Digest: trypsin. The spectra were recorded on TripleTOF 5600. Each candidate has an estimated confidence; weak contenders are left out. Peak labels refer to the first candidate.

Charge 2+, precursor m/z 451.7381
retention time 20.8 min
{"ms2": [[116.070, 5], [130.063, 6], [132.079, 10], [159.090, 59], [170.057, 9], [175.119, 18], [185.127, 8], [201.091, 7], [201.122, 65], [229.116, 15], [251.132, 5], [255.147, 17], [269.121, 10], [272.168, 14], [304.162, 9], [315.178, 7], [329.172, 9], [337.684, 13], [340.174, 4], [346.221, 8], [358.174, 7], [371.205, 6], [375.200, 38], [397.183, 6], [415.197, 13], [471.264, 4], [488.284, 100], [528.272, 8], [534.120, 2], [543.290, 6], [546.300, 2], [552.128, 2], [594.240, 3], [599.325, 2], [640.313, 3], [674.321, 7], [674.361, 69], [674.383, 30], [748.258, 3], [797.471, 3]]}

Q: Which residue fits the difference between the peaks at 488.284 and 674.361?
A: The interval measures 186.077 and matches tryptophan (W), residue mass 186.079.

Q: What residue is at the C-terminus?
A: R, that is, arginine.

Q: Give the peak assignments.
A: 159.090 [immonium W], 175.119 [y1], 185.127 [int. LA], 201.122 [a2], 229.116 [b2], 304.162 [y2], 329.172 [y5-NH3 2+], 337.684 [y5 2+], 358.174 [y3-NH3], 371.205 [int. WLA], 375.200 [y3], 397.183 [b3-H2O], 415.197 [b3], 471.264 [y4-NH3], 488.284 [y4], 528.272 [b4], 599.325 [b5], 674.361 [y5]

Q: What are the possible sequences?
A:
* DLWLAER - 0.98

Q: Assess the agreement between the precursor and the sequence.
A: Against the calculated m/z of 451.7402, the error is -4.6 ppm.

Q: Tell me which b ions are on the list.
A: b2, b3, b4 and b5.